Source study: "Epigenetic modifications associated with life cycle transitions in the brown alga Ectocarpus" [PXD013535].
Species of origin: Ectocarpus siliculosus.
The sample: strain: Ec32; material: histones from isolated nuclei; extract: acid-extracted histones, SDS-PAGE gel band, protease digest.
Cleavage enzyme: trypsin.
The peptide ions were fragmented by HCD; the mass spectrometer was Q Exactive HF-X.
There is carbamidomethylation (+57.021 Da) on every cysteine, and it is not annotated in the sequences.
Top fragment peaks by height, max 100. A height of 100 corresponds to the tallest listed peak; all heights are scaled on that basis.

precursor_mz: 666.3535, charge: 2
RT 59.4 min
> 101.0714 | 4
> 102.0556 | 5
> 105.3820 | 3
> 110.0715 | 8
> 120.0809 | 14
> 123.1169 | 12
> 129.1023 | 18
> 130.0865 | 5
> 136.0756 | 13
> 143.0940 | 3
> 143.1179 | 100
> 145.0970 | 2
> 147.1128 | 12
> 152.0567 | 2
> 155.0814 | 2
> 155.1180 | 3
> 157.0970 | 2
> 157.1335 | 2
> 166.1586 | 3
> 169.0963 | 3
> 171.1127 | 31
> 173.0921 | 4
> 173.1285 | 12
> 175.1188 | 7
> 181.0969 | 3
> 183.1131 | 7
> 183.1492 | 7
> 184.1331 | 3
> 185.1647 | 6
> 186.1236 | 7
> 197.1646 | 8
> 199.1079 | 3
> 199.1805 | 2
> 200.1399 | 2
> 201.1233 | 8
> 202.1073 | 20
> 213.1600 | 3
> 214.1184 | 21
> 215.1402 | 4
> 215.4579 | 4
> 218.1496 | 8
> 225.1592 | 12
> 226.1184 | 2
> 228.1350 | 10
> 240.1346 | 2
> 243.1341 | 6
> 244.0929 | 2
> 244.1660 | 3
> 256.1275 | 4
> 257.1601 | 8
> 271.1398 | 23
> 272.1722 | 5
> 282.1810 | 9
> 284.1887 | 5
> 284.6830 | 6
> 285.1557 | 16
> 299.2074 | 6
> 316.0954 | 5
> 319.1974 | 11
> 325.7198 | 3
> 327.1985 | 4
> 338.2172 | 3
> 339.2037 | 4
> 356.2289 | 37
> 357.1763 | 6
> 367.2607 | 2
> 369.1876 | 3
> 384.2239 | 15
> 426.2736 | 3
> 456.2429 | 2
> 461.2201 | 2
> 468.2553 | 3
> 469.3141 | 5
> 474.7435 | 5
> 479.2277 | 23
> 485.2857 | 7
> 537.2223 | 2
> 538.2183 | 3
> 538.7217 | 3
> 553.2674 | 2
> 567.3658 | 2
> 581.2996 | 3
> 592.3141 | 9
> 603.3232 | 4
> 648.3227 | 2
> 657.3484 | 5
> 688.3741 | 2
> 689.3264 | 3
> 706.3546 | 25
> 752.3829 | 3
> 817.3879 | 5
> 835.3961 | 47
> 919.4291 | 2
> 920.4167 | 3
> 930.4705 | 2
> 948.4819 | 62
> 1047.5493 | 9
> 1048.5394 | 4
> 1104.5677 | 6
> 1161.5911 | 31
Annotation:
147.1128  y(1)
218.1496  y(2)
319.1974  y(3)
479.2277  y(4)
592.3141  y(5)
706.3546  y(6)
835.3961  y(7)
948.4819  y(8)
474.7435  y(8)++
1047.5493  y(9)
1104.5677  y(10)
1161.5911  y(11)
581.2996  y(11)++
171.1127  b(2)
228.1350  b(3)
285.1557  b(4)
384.2239  b(5)
129.1023  y(1)-H2O
130.0865  y(1)-NH3
201.1233  y(2)-NH3
461.2201  y(4)-H2O
689.3264  y(6)-NH3
817.3879  y(7)-H2O
930.4705  y(8)-H2O
143.1179  a(2)
200.1399  a(3)
257.1601  a(4)
356.2289  a(5)
657.3484  p-H2O++
145.0970  int(TA-CO)
155.0814  int(TA-H2O)
157.0970  int(GV)
173.0921  int(TA)
185.1647  int(VI-CO)
213.1600  int(VI)
214.1184  int(GGV)
215.1402  int(IE-CO)
243.1341  int(IE)
244.0929  int(EN)
357.1763  int(IEN)
456.2429  int(VIEN)
102.0556  Imm-E
Candidate: GIGGVIENLCTAK [99%]
Modifications: only the fixed ones | Chemical formula: C56H98N16O19S | Calculated mass: 1330.6915 Da | Bond coverage: 11 of 12 | Neutral mass: 1330.692 Da